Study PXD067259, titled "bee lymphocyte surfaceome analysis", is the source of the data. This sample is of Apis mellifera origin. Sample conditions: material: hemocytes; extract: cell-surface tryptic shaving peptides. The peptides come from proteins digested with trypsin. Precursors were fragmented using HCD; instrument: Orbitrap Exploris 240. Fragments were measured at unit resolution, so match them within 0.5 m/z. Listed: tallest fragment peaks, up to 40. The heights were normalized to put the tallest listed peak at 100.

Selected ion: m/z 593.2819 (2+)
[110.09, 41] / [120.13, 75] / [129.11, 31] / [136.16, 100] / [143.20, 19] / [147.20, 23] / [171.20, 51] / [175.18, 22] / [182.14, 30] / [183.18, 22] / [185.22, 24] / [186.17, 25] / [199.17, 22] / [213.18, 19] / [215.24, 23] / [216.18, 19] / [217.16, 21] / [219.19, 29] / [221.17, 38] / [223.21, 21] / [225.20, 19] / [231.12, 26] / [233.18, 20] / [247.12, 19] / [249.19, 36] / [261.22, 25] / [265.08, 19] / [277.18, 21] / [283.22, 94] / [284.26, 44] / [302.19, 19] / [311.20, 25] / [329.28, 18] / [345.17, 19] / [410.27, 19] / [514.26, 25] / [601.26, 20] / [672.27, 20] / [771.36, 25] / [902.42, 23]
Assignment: IGIMVASHNED
Match probability: 0.99
Calculated monoisotopic mass: 1184.5496 Da
Matched intensity: 19%
Bond coverage: 6 of 10
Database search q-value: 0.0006
Order not fixed by the main ion series: I1-G2, H8-D11
Matched peaks: 514.26 (y4); 601.26 (y5); 672.27 (y6); 771.36 (y7); 902.42 (y8); 171.20 (b2); 143.20 (a2); 110.09 (immonium H)